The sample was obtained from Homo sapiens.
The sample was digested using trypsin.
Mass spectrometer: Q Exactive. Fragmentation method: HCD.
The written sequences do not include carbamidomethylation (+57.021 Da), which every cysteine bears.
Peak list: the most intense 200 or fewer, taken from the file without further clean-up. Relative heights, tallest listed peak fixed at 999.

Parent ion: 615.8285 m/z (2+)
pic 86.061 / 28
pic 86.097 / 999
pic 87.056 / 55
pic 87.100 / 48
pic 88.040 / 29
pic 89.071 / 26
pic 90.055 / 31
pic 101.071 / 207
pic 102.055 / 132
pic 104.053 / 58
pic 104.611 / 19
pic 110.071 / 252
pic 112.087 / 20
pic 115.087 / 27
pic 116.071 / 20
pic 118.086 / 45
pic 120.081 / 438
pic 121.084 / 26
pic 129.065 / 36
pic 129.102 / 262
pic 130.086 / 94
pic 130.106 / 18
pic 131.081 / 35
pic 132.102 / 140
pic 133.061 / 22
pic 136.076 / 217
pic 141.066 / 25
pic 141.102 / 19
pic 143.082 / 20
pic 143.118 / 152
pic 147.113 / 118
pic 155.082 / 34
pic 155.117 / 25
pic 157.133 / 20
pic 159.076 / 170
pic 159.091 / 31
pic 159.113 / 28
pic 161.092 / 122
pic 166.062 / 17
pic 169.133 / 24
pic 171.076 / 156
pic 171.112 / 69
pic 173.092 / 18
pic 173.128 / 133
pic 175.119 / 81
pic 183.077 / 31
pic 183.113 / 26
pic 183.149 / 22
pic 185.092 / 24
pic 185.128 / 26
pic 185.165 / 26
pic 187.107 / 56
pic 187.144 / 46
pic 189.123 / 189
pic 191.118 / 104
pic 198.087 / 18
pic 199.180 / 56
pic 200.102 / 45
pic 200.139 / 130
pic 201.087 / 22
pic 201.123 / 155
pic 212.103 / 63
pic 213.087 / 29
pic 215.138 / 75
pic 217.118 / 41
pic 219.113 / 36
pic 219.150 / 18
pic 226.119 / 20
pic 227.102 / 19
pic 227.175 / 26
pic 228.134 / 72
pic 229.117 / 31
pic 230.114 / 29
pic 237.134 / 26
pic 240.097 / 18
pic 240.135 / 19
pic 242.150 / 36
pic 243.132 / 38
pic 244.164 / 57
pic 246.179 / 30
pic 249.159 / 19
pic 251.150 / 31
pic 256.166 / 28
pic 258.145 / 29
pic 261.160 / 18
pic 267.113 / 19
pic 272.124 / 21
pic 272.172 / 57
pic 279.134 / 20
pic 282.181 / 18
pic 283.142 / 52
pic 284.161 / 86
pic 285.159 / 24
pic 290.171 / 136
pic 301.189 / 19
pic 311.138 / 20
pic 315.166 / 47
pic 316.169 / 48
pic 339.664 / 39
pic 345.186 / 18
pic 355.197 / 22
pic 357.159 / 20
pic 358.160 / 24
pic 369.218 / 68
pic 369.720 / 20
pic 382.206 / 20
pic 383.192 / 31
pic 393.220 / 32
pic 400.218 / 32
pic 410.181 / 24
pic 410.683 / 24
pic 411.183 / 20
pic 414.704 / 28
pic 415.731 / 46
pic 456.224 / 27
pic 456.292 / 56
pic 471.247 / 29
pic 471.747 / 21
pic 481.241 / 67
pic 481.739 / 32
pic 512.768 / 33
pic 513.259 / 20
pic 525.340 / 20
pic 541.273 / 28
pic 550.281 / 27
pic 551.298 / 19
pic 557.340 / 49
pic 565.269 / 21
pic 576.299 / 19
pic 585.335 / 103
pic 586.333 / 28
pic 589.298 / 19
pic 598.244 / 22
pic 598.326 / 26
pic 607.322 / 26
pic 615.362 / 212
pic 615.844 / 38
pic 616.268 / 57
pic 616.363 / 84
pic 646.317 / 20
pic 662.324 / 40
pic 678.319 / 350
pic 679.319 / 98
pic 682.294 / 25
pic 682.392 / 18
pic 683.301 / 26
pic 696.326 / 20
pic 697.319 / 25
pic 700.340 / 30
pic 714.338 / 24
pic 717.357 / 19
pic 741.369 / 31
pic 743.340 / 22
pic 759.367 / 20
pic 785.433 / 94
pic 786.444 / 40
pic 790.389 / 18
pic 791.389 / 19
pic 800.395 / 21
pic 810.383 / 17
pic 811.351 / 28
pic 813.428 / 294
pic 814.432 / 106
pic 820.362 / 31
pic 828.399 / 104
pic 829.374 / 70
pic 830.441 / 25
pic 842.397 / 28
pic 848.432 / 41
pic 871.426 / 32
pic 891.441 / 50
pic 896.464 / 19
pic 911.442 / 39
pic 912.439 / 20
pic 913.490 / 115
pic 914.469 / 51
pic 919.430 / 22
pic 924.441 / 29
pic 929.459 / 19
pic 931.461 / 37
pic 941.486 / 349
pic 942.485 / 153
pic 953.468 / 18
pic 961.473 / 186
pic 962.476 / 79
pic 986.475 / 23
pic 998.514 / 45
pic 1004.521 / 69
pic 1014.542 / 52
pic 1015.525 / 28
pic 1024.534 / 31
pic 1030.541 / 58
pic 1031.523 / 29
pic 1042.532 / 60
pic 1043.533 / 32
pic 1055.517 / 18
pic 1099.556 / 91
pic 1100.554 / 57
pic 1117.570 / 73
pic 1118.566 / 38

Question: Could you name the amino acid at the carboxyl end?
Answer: The residue is leucine or isoleucine (L/I).

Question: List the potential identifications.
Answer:
  ISVREPMQTGI (prob. 99%)

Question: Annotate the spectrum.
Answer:
  86.10 imm L/I
  87.10 imm L/I M+1
  101.07 imm Q
  102.06 imm E
  104.05 imm M
  112.09 imm R-NH3
  132.10 y1
  171.11 y2-H2O
  173.13 a2
  183.11 b2-H2O
  189.12 y2
  201.12 b2
  282.18 b3-H2O
  290.17 y3
  357.16 internal PMQ
  400.22 y4-H2O
  456.29 b4
  471.25 b8++
  471.75 b8++ M+1
  512.77 b9-H2O++
  513.26 b9-NH3++
  541.27 b10-H2O++
  550.28 b10++
  557.34 a5
  585.34 b5
  607.32 p-NH3++
  646.32 y6
  682.39 b6
  785.43 a7
  786.44 a7 M+1
  813.43 b7
  814.43 b7 M+1
  913.49 a8
  931.46 y8
  941.49 b8
  942.49 b8 M+1
  1014.54 a9
  1030.54 y9
  1042.53 b9
  1043.53 b9 M+1
  1099.56 b10
  1100.55 b10 M+1
  1117.57 y10
  1118.57 y10 M+1

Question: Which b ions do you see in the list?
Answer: b2, b4, b5, b6, b7, b8, b9 and b10.

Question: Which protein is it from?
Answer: ATP synthase F(1) complex subunit alpha, mitochondrial (ATP5F1A, P25705), residues 183 to 193.